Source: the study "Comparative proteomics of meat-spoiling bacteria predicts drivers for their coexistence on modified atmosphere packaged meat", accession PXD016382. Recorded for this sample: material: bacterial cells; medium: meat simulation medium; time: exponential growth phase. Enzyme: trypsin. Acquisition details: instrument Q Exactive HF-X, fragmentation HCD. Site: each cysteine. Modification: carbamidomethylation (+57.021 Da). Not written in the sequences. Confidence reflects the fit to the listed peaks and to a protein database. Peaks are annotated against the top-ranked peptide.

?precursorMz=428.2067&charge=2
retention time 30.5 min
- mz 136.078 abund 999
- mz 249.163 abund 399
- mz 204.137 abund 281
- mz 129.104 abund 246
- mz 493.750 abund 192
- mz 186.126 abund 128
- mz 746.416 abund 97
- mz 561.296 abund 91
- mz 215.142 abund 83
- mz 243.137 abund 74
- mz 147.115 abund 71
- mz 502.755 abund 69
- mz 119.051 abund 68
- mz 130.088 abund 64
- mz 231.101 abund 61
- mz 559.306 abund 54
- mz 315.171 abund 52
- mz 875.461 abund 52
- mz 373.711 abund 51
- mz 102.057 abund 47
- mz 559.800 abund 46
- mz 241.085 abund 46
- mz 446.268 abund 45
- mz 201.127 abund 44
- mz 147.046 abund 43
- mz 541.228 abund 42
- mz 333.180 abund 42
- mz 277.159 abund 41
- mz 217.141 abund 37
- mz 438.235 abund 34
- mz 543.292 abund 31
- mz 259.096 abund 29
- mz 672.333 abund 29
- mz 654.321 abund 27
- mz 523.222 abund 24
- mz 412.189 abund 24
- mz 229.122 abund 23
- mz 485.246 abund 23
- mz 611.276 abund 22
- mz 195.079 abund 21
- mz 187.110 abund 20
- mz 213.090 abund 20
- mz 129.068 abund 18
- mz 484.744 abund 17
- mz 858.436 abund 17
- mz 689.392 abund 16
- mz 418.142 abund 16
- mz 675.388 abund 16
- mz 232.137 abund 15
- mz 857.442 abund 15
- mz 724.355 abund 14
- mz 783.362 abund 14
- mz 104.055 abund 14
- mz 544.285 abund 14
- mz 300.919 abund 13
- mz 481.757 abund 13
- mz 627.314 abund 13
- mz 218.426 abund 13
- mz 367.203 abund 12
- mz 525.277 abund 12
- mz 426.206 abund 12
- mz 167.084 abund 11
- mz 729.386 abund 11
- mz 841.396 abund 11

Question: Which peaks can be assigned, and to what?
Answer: y1 +K 147.115 | y2 +G 204.137 | y3 +Y 367.203 | y5 +ED 611.276 | y6 +I 724.355 | y1-H2O 129.104 | y1-NH3 130.088 | y2-H2O 186.126 | y2-NH3 187.110 | a2 217.141 | immonium E 102.057 | immonium M 104.055 | immonium Y 136.078

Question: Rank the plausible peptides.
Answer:
- MIEDYGK - 0.98
Further peaks fit a co-eluting peptide: YIEEGKDLEGK (3+, m/z 427.56): b2 277.159 | y3 333.180 | y4 446.268 | y5 561.296 | y6 689.392 | y7 746.416 | y8 875.461